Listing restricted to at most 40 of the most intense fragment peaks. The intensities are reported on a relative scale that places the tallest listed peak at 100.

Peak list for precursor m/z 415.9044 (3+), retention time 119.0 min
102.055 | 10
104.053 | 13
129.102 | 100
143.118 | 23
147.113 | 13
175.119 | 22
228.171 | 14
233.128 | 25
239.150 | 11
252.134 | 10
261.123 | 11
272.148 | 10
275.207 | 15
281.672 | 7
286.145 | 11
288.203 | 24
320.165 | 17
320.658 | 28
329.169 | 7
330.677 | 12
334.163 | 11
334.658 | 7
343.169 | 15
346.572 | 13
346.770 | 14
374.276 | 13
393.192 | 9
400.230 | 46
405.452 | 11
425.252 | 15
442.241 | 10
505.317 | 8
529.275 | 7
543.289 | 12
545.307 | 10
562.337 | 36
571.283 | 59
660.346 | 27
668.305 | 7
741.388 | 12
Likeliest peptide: [Carbamidomethyl]-VREELGMVKK
Confidence: likely
Competing matches: VRE[Carbamidomethyl]ELGMVKK (unlikely)
Labelled peaks, taking the likeliest candidate: immonium E (102.055), immonium M (104.053), a1 (129.102), y1 (147.113), internal-VK (228.171), y2 (275.207), y5++ (281.672), b4++ (286.145), y3 (374.276), b3 (442.241), y4 (505.317), a4 (543.289), y9++ (545.307), y5 (562.337), b4 (571.283), b6 (741.388)

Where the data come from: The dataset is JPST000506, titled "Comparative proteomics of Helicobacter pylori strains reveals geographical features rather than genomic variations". Conditions of this sample: organism: Helicobacter pylori. The protease used was trypsin.